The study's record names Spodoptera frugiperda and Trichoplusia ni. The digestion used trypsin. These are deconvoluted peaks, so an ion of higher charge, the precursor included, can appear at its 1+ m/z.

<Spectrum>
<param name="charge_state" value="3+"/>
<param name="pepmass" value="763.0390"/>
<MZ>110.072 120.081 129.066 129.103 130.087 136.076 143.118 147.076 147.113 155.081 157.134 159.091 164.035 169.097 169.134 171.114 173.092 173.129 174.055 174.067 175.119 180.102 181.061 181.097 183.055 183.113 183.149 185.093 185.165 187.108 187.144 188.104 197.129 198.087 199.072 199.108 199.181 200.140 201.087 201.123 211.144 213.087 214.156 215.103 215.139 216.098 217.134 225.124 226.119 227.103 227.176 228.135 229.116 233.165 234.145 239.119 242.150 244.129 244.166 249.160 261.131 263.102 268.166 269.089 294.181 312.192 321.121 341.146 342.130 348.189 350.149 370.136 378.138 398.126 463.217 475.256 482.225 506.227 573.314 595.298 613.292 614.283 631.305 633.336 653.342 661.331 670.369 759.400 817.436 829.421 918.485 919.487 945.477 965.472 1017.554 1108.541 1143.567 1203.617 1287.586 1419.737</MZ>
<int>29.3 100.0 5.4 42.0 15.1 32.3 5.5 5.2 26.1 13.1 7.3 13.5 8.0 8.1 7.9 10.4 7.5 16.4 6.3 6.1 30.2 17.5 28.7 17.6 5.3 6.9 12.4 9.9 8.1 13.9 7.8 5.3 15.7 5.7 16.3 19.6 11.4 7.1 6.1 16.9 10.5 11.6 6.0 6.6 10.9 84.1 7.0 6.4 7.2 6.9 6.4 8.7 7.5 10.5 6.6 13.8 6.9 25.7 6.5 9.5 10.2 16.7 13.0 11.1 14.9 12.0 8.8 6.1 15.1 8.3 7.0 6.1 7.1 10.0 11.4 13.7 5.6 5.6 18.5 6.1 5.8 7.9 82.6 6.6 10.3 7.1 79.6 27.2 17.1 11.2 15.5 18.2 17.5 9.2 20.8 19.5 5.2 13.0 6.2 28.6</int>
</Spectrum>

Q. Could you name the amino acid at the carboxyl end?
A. It is lysine (K).

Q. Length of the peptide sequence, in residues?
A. It contains 20 residues.

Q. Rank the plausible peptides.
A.
1. SQFDVSGFPTIYWKPADNSK	very high

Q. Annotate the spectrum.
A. y1 147.113 | y2 234.145 | y3 348.189 | y4 463.217 | y6 631.305 | y7 759.400 | y8 945.477 | y9 1108.541 | y12 1419.737 | b2 216.098 | y1-H2O 129.103 | y1-NH3 130.087 | y6-H2O 613.292 | y6-NH3 614.283 | y10-H2O 1203.617 | b2-H2O 198.087 | b2-NH3 199.072 | a2 188.104 | VSG-H2O internal 226.119 | VSG internal 244.129 | PTI-H2O internal 294.181 | PTI internal 312.192 | PTIY internal 475.256 | PTIYW internal 661.331 | immonium F 120.081 | immonium Y 136.076 | immonium W 159.091

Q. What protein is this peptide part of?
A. Protein disulfide-isomerase (LOC118272081, A0A9R0D8G2, Spodoptera frugiperda), residues 431 to 450.